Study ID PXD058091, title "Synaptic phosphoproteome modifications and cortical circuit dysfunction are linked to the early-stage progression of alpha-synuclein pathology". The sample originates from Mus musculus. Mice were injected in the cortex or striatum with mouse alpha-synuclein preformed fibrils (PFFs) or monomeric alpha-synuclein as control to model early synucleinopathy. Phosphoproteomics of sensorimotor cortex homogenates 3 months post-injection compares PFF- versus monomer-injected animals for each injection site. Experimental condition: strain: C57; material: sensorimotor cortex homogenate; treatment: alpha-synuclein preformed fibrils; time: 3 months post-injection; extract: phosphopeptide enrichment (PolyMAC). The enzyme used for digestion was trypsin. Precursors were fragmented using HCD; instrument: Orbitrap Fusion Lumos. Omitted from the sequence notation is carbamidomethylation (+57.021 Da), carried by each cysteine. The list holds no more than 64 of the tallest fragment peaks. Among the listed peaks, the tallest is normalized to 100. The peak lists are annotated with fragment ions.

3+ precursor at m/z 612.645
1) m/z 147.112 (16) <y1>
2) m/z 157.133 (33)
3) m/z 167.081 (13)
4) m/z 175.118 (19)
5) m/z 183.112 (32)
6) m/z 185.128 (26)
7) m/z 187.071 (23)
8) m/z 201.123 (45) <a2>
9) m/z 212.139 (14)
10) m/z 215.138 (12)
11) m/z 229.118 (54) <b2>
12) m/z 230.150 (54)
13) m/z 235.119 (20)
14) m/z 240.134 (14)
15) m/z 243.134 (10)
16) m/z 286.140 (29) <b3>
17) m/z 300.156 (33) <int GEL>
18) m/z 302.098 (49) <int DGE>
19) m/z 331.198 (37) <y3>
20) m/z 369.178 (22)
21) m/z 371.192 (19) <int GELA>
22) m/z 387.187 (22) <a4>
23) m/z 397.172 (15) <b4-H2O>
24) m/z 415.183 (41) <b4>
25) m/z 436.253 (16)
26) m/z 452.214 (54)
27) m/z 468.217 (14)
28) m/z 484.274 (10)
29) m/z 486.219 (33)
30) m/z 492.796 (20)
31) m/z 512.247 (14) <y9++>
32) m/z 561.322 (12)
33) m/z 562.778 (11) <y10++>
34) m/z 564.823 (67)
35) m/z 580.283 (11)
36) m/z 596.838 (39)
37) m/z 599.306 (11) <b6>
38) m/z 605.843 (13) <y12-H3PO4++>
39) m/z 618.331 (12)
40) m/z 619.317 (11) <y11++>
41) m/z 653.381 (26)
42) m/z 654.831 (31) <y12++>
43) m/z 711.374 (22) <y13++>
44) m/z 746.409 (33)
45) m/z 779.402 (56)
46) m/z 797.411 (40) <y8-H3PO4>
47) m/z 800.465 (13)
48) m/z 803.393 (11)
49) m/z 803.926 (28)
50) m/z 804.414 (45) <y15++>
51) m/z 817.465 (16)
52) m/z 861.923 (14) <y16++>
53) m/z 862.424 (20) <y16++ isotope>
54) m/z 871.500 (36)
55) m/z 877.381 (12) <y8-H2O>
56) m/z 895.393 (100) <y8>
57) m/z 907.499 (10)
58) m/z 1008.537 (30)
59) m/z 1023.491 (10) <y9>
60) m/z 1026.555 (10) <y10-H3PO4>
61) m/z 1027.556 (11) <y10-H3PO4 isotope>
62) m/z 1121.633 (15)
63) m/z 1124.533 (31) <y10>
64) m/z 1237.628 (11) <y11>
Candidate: LDGELAITKPNVSS[Phospho]PSK (likely); alternatively LDGELAITKPNVS[Phospho]SPSK (unlikely)
From protein: EH domain-binding protein 1 (Ehbp1, Q69ZW3) | Residues: 752-768 | Taxon: Mus musculus | Precursor neutral mass: 1834.913 Da